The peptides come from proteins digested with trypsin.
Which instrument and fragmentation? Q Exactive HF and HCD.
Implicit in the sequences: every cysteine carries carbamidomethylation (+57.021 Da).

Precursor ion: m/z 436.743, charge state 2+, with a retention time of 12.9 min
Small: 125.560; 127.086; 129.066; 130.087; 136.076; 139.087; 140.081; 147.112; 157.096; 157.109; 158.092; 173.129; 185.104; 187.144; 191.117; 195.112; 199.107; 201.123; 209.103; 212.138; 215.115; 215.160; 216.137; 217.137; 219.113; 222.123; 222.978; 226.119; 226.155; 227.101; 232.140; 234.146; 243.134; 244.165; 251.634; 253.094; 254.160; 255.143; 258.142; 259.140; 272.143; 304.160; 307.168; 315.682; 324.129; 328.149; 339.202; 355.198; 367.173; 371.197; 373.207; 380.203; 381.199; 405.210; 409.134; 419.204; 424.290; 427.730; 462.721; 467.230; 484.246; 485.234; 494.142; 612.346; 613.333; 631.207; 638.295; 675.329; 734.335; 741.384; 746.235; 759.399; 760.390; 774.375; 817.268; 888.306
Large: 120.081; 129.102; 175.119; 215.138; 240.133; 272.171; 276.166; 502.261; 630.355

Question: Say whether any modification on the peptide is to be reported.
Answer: No reportable modification.

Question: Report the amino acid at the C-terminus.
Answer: R, that is, arginine.

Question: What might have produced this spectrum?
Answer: LEKPETR
Estimated probability: 99%
Other contenders: none in contention

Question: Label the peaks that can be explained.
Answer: 502.261 (y(4)) | 175.119 (y(1)) | 276.166 (y(2)) | 630.355 (y(5)) | 240.133 (EK-H2O internal) | 215.138 (a(2)) | 759.399 (y(6)) | 315.682 (y(5)++) | 158.092 (y(1)-NH3) | 485.234 (y(4)-NH3) | 251.634 (y(4)++) | 243.134 (b(2)) | 307.168 (y(5)-NH3++) | 371.197 (y(6)-H2O++) | 258.142 (EK internal) | 405.210 (y(3)) | 227.101 (PE internal) | 259.140 (y(2)-NH3) | 226.155 (KP internal) | 199.107 (PE-CO internal) | 157.109 (y(1)-H2O) | 741.384 (y(6)-H2O) | 380.203 (y(6)++) | 355.198 (EKP internal) | 484.246 (y(4)-H2O) | 328.149 (PET internal) | 612.346 (y(5)-H2O) | 613.333 (y(5)-NH3)

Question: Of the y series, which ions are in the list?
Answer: y1, y2, y3, y4, y5 and y6.

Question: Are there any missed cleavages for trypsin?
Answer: The peptide contains none.

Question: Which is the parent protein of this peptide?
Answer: Integrator complex subunit 12 (Ints12, Q9D168), residues 119 to 125.

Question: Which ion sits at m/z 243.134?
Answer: For m/z 243.134, the assignment is b(2): the first 2 residues (LE), charge 1+.